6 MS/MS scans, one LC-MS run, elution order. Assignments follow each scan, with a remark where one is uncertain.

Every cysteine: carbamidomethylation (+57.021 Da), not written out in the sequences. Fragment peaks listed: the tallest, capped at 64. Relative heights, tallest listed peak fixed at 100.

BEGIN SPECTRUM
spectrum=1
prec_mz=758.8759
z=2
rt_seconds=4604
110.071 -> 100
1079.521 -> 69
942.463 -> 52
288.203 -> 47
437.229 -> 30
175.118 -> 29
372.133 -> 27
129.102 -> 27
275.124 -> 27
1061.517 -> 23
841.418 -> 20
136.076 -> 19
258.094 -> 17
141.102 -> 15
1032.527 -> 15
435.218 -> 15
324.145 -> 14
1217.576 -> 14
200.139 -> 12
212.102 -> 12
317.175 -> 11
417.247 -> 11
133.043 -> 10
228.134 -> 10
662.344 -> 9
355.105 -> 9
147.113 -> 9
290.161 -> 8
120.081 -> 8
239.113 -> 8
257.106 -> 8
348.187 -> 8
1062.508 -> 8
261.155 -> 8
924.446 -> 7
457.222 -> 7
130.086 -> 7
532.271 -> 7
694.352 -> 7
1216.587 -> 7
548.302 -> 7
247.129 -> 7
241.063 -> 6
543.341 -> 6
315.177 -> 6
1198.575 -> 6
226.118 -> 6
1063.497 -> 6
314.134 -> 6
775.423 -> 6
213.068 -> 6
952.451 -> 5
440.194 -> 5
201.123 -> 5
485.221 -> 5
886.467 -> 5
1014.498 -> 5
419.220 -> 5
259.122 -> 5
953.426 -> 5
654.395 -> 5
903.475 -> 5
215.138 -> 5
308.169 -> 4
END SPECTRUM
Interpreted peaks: 147.113 = y1+ +K | 261.155 = y2+ +N | 348.187 = y3+ +S | 435.218 = y4+ +S | 548.302 = y5+ +L | 662.344 = y6+ +N | 775.423 = y7+ +L | 1032.527 = y9+ +EQ | 372.133 = b3+ +CPN | 485.221 = b4+ +I | 129.102 = y1-H2O+ | 130.086 = y1-NH3+ | 886.467 = y8-NH3+ | 355.105 = b3-NH3+ | 133.043 = a1+ | 457.222 = a4+
Possible peptides:
- CPNIEQLNLSSNK - 99%
PTMs: only the fixed ones
Theoretical neutral mass: 1515.7351 Da
Backbone bonds with an ion: 9 of 12
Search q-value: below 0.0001
Residues the ladder does not order: C1-N3, E5-Q6

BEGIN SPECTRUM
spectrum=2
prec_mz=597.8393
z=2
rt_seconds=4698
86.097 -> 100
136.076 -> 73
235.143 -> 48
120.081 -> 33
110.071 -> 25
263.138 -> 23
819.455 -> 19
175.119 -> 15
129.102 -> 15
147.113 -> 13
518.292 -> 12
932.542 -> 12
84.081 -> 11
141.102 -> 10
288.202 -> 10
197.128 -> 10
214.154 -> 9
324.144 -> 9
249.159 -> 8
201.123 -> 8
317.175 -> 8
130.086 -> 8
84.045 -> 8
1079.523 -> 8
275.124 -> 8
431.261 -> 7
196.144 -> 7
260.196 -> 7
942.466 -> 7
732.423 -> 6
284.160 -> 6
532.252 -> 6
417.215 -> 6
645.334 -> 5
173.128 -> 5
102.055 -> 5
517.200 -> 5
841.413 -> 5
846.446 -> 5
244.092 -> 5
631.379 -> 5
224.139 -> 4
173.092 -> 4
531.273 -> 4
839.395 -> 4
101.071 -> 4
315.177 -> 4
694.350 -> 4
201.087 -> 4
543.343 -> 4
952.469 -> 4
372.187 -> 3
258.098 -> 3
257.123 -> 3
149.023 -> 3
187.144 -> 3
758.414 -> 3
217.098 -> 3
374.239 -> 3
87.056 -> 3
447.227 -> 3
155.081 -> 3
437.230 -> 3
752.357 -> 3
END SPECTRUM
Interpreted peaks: 147.113 = y1+ +K | 260.196 = y2+ +L | 374.239 = y3+ +N | 431.261 = y4+ +G | 518.292 = y5+ +S | 631.379 = y6+ +L | 732.423 = y7+ +T | 819.455 = y8+ +S | 932.542 = y9+ +I | 263.138 = b2+ +VY | 129.102 = y1-H2O+ | 130.086 = y1-NH3+ | 235.143 = a2+ | 173.128 = int IS-CO | 201.123 = int IS | 372.187 = int LSGN | 84.081 = imm(K-NH3) | 86.097 = imm(L/I) | 87.056 = imm(N) | 136.076 = imm(Y)
Possible peptides:
- VYISTLSGNLK - 99%
PTMs: none
Theoretical neutral mass: 1193.6656 Da
Backbone bonds with an ion: 9 of 10
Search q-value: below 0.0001
Protein's organism: Schistosoma mansoni
Residues the ladder does not order: V1-Y2

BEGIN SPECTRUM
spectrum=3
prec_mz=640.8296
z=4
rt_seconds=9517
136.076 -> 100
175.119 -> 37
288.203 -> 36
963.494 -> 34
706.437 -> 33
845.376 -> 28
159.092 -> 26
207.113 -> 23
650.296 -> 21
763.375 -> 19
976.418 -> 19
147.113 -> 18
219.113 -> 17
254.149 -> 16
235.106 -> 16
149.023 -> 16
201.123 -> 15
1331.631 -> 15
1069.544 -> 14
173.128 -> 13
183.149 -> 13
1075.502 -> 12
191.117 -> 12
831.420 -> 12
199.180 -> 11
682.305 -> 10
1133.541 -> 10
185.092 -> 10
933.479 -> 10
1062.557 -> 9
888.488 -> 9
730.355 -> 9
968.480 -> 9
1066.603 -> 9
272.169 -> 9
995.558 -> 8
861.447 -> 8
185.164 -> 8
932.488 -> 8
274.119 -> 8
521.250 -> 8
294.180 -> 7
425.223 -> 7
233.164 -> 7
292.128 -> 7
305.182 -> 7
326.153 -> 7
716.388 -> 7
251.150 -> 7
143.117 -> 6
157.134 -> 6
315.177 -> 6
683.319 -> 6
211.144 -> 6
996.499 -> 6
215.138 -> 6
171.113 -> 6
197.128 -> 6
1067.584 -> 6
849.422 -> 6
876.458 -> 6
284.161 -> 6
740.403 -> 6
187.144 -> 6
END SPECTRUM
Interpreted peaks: 147.113 = y1+ +K | 305.182 = y3+ +GT | 1331.631 = y12+ | 235.106 = b2+ +YA | 201.123 = y4-NH3++ | 763.375 = y8-NH3+ | 831.420 = y9-CH4SO+ | 968.480 = y10-CH4SO+ | 207.113 = a2+ | 136.076 = imm(Y) | 159.092 = imm(W)
Possible peptides:
- YAIDRPSLIAEWLHDSM[Oxidation]AGLGTK - 60%

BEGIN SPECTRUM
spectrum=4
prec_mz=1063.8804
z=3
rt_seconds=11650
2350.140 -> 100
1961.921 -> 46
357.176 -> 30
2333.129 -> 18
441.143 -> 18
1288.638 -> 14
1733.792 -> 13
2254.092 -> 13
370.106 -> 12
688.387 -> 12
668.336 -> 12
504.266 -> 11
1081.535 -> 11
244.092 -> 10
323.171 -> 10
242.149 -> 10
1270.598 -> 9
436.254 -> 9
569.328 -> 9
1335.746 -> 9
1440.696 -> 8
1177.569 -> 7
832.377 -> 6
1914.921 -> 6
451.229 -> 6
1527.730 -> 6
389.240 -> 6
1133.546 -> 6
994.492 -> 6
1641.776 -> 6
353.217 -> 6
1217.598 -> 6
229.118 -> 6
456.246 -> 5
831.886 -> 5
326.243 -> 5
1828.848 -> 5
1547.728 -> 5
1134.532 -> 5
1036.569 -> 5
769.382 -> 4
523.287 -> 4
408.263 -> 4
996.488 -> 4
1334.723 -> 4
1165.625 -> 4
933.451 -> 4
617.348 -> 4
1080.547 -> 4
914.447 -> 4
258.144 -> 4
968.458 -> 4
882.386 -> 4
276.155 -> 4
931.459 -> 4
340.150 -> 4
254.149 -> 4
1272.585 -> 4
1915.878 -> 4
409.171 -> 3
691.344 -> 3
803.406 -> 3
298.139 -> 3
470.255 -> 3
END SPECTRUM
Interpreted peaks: 276.155 = y2+ +EK | 389.240 = y3+ +L | 504.266 = y4+ +D | 617.348 = y5+ +L | 688.387 = y6+ +A | 803.406 = y7+ +D | 931.459 = y8+ +Q | 1133.546 = y10+ +AM | 1270.598 = y11+ +H | 1440.696 = y13+ +GL | 1527.730 = y14+ +S | 1641.776 = y15+ +N | 914.447 = y16++ +W | 1914.921 = y17+ +S | 2350.140 = y21+ | 326.243 = b3+ +IVL | 569.328 = b5+ +QD | 258.144 = y2-H2O+ | 2333.129 = y21-NH3+ | 323.171 = int PPQ | 357.176 = int LQD | 436.254 = int PPQL | 456.246 = int VLQD | 523.287 = int PPQLS
Possible peptides:
- IVLQDISAPPQLSWNSGLHAMQDALDLEK - 99%
PTMs: none
Theoretical neutral mass: 3188.6176 Da
Backbone bonds with an ion: 17 of 28
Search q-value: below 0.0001
Protein's organism: Schistosoma mansoni
Residues the ladder does not order: I1-L3, Q4-D5, I6-A8, P9-L12, G17-L18, A20-M21, E28-K29

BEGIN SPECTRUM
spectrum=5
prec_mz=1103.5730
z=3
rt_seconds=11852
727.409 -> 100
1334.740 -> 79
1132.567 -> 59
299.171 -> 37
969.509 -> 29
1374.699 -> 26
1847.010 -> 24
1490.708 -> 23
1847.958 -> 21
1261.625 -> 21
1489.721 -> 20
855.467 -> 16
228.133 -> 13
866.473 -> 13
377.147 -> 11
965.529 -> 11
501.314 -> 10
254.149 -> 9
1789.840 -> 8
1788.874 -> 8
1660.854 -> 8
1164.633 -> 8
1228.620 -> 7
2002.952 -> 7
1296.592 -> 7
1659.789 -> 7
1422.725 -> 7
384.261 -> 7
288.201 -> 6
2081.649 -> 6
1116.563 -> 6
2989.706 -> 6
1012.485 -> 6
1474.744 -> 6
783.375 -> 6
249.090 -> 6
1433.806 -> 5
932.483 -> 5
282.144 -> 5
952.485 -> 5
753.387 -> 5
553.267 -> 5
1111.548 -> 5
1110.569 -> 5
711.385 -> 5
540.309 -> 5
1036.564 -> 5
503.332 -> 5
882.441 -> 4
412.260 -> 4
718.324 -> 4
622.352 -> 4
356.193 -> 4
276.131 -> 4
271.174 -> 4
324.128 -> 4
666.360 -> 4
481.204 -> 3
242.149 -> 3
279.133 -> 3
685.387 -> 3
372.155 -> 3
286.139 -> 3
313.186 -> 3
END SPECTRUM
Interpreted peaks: 288.201 = y2+ +LR | 501.314 = y4+ +NV | 727.409 = y6+ +PE | 855.467 = y7+ +Q | 969.509 = y8+ +N | 1132.567 = y9+ +Y | 1261.625 = y10+ +E | 1374.699 = y11+ +L | 1489.721 = y12+ +D | 1788.874 = y15+ +EGI | 2002.952 = y17+ +DV | 299.171 = b3+ +LAN | 412.260 = b4+ +L | 540.309 = b5+ +Q | 711.385 = b13++ | 952.485 = y8-NH3+ | 282.144 = b3-NH3+ | 622.352 = b6-NH3+ | 271.174 = a3+ | 384.261 = a4+ | 228.133 = int NL | 242.149 = int LQ | 286.139 = int VEG | 313.186 = int QLA | 324.128 = int AHD | 356.193 = int NLQ | 481.204 = int HDVE
Possible peptides:
- LANLQVAFQLAHDVEGIDLEYNQPENVLR - 98%
PTMs: none
Theoretical neutral mass: 3307.6837 Da
Backbone bonds with an ion: 15 of 28
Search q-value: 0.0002
Residues the ladder does not order: L1-N3, V6-H12, E15-I17, P24-E25, N26-V27, L28-R29

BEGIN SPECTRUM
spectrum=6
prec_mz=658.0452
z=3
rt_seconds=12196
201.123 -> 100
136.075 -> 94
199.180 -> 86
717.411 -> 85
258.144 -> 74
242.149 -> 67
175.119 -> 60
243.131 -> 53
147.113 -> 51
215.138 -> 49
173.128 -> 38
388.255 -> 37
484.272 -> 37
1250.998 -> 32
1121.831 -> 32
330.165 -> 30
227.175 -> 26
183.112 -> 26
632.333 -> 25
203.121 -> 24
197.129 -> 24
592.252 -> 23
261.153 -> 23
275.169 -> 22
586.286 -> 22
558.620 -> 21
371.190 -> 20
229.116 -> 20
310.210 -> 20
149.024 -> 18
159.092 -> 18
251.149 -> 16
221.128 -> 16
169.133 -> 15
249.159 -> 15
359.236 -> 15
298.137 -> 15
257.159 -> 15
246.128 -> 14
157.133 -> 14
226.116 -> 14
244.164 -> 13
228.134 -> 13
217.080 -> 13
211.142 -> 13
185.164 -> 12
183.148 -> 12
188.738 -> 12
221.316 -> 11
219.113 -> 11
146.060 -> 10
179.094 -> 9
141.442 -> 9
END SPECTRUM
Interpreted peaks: 147.113 = y1+ +K | 275.169 = y2+ +Q | 388.255 = y3+ +L | 717.411 = y6+ +SEL | 201.123 = b2+ +IS | 257.159 = y2-H2O+ | 258.144 = y2-NH3+ | 183.112 = b2-H2O+ | 484.272 = b5-H2O+ | 173.128 = a2+ | 330.165 = int LSE
Possible peptides:
- ISSLTLLEVADLSELLQK - 90%
PTMs: none
Theoretical neutral mass: 1971.1140 Da
Backbone bonds with an ion: 5 of 17
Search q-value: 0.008
Protein's organism: Schistosoma mansoni
Residues the ladder does not order: I1-S2, S3-L12, S13-L15

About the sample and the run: Species sampled: Schistosoma mansoni. Experimental condition: material: male posterior third (back end); time: adult, 45 days after mouse infection; sex: male. Protease used: trypsin.